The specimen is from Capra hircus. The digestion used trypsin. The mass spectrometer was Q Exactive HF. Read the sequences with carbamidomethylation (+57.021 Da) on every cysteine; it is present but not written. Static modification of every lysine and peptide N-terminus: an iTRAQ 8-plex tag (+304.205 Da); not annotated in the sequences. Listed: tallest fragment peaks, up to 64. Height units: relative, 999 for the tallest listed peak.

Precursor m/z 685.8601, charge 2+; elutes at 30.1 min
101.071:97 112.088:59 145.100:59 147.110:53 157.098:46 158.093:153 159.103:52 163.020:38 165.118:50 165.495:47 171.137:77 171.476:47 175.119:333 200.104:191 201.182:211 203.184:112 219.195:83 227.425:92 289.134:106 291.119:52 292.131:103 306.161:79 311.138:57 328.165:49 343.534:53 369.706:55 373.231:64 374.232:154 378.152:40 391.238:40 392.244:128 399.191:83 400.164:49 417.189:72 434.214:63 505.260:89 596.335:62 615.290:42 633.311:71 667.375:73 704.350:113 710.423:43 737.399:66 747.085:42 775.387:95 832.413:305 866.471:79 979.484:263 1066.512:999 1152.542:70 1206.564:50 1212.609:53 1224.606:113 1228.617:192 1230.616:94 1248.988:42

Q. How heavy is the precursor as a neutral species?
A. Neutral mass = 2 × (m/z − 1.00728) = 1369.706 Da.

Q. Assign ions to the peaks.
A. {"175.119": "y1", "306.161": "y2", "434.214": "y3", "505.260": "y4", "633.311": "y5", "704.350": "y6", "775.387": "y7", "832.413": "y8", "979.484": "y9", "392.244": "b1", "596.335": "b3", "667.375": "b4", "866.471": "b6", "158.093": "y1-NH3", "289.134": "y2-NH3", "417.189": "y3-NH3", "200.104": "internal-GAA", "328.165": "internal-QAQ", "101.071": "imm(Q)", "112.088": "imm(R-NH3)"}

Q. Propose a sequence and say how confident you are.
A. SFGAAQAQMR
Match confidence: 0.99

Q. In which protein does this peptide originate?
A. Protein PML (PML, A0A8C2P6G4), residues 262 to 271.